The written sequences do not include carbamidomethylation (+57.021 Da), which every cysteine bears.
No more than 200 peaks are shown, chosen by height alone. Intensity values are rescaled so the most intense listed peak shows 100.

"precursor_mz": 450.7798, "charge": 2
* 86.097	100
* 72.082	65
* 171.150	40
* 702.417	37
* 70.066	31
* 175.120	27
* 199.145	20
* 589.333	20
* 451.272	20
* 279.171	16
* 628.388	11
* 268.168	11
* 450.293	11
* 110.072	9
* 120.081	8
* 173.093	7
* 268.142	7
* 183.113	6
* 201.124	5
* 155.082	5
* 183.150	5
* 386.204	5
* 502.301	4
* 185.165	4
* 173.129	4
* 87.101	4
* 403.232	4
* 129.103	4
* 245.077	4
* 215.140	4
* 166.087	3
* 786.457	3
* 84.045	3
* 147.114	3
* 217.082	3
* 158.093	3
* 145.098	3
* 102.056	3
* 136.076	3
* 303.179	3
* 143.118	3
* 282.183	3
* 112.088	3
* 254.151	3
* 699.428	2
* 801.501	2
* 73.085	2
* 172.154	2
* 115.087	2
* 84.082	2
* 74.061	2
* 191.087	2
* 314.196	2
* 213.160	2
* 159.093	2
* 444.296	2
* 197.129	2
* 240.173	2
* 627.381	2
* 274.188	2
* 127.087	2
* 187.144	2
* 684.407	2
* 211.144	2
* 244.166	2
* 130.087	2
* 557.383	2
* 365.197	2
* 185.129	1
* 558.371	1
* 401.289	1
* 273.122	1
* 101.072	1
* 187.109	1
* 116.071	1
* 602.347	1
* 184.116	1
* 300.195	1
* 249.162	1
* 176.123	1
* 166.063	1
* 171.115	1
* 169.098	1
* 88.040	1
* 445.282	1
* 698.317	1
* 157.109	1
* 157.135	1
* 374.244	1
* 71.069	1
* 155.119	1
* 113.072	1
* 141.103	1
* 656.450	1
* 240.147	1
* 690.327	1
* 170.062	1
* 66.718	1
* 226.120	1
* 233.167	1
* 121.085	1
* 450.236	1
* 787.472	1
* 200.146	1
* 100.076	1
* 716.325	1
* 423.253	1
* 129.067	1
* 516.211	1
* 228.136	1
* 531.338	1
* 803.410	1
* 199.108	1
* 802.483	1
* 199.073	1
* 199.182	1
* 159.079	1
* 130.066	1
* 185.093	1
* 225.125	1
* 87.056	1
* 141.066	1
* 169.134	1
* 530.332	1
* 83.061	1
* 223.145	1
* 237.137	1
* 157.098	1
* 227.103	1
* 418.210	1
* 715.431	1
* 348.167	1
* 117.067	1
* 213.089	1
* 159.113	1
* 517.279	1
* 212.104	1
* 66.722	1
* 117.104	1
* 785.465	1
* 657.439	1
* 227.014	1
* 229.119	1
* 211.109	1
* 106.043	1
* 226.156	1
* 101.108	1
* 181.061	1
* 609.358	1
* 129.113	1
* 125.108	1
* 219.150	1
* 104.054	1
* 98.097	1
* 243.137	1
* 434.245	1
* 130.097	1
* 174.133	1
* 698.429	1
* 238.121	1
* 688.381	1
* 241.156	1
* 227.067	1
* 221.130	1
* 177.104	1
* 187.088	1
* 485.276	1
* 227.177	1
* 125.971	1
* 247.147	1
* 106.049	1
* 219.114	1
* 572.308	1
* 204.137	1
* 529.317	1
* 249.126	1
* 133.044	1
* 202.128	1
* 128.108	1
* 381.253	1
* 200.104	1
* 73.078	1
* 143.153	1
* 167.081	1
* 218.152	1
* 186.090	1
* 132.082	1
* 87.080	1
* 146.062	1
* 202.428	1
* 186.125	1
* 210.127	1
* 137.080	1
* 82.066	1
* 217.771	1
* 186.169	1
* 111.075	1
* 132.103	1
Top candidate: VVLSVLDR, very strong
Modifications: none; Monoisotopic mass: 899.5440 Da; Mass error: +1.1 ppm; Backbone bonds with an ion: 5 of 7; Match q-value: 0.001; From protein: Protein translocase subunit SecA (secA, A0ABY3Z7G9); Order not shown by the fragments: L6-D7
Assignments:
175.120 y1
403.232 y3
502.301 y4
589.333 y5
702.417 y6
199.145 b2
157.109 y1-H2O
158.093 y1-NH3
273.122 y2-NH3
386.204 y3-NH3
485.276 y4-NH3
572.308 y5-NH3
684.407 y6-H2O
381.253 b4-H2O
171.150 a2
159.113 int(SV-CO)
169.098 int(SV-H2O)
173.129 int(LS-CO)
183.113 int(LS-H2O)
185.165 int(VL-CO)
187.109 int(SV)
201.124 int(LS)
213.160 int(VL)
229.119 int(LD)
282.183 int(VLS-H2O)
300.195 int(VLS)
72.082 immonium V
86.097 immonium L/I
88.040 immonium D
112.088 immonium R-NH3
129.113 immonium R
73.085 immonium V iso1
87.101 immonium L/I iso1
172.154 a2 iso1
174.133 int(LS-CO) iso1
176.123 y1 iso1
184.116 int(LS-H2O) iso1
186.169 int(VL-CO) iso1
200.146 b2 iso1
202.128 int(LS) iso1

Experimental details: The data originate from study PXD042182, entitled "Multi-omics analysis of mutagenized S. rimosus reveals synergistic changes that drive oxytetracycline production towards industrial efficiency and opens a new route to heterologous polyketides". Species of origin: Streptomyces rimosus subsp. rimosus. Recorded for this sample: material: cells. Peptides were produced with trypsin as the protease. The instrument was Q Exactive HF. Fragments with a clear isotope pattern were recalculated as singly charged ions.